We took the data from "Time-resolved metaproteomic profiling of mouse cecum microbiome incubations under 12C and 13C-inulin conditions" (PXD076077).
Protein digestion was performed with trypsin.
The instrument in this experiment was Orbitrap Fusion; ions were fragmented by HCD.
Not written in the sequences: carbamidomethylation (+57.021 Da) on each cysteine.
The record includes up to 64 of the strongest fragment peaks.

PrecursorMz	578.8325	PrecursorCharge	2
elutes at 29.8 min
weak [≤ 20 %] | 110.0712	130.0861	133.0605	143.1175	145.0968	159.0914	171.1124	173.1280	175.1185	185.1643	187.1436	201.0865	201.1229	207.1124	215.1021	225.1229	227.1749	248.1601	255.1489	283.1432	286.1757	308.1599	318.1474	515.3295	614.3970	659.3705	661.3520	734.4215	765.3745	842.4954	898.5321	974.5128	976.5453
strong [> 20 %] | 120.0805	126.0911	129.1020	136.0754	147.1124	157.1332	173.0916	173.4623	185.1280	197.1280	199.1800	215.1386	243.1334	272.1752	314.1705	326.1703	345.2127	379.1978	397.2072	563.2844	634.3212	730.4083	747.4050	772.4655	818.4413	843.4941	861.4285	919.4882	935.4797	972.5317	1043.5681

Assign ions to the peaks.
147.1124	y1
248.1601	y2
345.2127	y3
659.3705	y6
730.4083	y7
843.4941	y8
972.5317	y9
1043.5681	y10
185.1280	b2
314.1705	b3
129.1020	y1-18
130.0861	y1-17
157.1332	a2
286.1757	a3

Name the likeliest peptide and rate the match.
IAELANSIPTK
Reliability: 99%

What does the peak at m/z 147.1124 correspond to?
m/z 147.1124 represents y1, namely the last residue (K), charge 1+.

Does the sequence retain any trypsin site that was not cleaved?
Zero.